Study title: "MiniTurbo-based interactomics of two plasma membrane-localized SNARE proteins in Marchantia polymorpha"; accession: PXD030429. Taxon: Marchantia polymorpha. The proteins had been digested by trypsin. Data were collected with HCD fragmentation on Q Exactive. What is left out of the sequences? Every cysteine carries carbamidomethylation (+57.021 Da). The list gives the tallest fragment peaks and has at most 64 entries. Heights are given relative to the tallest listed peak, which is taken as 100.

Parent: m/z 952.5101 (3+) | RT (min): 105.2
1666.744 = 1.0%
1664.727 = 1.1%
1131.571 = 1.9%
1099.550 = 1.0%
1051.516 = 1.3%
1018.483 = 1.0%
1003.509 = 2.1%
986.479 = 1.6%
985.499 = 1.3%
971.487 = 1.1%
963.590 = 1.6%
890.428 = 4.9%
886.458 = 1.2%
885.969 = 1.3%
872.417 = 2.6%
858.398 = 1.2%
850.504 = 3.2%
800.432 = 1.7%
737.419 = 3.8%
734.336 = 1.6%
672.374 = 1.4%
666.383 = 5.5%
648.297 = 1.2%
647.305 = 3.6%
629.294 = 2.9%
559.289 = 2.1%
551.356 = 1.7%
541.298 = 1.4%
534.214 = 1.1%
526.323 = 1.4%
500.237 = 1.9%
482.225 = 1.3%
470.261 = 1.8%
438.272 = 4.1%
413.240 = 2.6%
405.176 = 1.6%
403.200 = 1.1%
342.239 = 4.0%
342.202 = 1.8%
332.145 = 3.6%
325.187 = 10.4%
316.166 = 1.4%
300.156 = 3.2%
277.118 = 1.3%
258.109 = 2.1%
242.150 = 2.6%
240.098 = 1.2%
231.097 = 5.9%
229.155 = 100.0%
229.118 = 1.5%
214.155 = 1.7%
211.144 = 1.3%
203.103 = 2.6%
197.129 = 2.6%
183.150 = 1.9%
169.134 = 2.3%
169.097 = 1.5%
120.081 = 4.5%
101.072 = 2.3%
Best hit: TETPAFSGVLQFEQEPVQILDALLPL (fairly confident)
Elemental formula: C132H207N29O41
Monoisotopic mass: 2854.5004 Da
Mass error: +2.8 ppm
Intensity explained: 87%
Measured neutral mass: 2854.508 Da
Cleavage: one end was not made by the enzyme
Fragment matches:
ion	m/z
y2	229.155
internal-PVQ	325.187
b2	231.097
internal-PVQILD	666.383
b9	890.428
imm. F	120.081
internal-PVQI	438.272
y3	342.239
b3	332.145
b6	647.305
internal-LDA	300.156
b6-18	629.294
internal-ILDA	413.240
a2	203.103
internal-LQ	242.150
b9-18	872.417
internal-PV	197.129
internal-PV-28	169.134
imm. Q	101.072
b10	1003.509
internal-PAFSGV	559.289
internal-EQ	258.109
b11	1131.571
b5	500.237
internal-QILD	470.261
internal-ILD	342.202
internal-PVQIL	551.356
internal-LQ-28	214.155
internal-QFE	405.176
b7	734.336
internal-PA	169.097
internal-LD	229.118
internal-PAF	316.166
b5-18	482.225
y2-18	211.144
b10-18	985.499
internal-FE	277.118
internal-EQ-18	240.098
internal-PAFS	403.200